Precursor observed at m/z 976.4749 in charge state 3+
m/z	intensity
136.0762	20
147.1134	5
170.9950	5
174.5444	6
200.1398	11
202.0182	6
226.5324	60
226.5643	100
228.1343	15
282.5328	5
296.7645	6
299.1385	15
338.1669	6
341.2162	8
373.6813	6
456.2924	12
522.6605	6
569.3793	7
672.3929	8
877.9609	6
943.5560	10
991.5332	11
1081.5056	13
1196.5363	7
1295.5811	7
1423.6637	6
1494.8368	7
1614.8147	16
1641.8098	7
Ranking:
* YYTNC(cam)MIGGILAC(cam)GTTHAGITPLDVTK: uncertain
Precursor neutral mass: 2926.403 Da
Ion assignments: 147.11 = y1, 672.39 = y6, 943.56 = y9, 1641.81 = y16, 877.96 = y17 2+, 991.53 = y20 2+, 299.14 = a2, 228.13 = internal-IGG, 136.08 = Y immonium

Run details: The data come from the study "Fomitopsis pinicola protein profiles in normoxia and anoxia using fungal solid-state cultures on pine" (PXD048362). The sample was taken from Fomitopsis pinicola. The proteins underwent trypsin digestion. Acquisition was done on Orbitrap Exploris 480.